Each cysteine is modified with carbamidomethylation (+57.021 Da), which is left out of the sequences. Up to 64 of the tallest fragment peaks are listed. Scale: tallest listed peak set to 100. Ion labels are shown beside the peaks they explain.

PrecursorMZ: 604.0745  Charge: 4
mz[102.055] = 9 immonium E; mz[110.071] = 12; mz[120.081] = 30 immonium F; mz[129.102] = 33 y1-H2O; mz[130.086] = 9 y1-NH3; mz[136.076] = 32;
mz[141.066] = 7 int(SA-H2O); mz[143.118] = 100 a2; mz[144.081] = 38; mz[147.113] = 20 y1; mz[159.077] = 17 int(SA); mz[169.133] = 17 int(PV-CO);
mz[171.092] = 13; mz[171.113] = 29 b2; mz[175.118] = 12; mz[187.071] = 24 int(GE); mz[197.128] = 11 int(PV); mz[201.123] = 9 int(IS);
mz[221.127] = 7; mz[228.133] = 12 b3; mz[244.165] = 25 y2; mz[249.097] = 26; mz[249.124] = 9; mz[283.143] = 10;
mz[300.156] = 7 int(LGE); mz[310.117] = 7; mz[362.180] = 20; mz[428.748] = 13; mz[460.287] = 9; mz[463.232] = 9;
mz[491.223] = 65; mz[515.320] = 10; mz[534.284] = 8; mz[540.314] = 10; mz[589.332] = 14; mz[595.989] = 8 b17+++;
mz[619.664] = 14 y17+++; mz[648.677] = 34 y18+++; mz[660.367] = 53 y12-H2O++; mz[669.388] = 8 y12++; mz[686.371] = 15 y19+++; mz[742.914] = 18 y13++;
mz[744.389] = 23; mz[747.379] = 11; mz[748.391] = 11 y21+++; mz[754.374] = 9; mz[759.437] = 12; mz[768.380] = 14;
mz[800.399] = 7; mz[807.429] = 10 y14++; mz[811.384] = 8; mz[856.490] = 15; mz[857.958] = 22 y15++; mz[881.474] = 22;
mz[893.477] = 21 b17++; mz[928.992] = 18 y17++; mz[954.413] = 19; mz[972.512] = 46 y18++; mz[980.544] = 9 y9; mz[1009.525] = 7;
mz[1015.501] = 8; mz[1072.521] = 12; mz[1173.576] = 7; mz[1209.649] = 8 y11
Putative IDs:
1) GLGEISAATEFKTQPVREPSAPK (prob. 99%)
Modified residues: none
Monoisotopic mass: 2412.2649 Da
Error: +1.7 ppm
Explained intensity: 57%
Bond coverage: 14 of 22
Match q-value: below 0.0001
From protein: Neural cell adhesion molecule 1 (Ncam1, P13595)
Protein positions: 584-606
Neutral mass: 2412.269 Da
Order taken from the database: G1-L2, T13-Q14, P15-R17, E18-A21

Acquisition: Organism of origin: Mus musculus. For digestion, trypsin was used.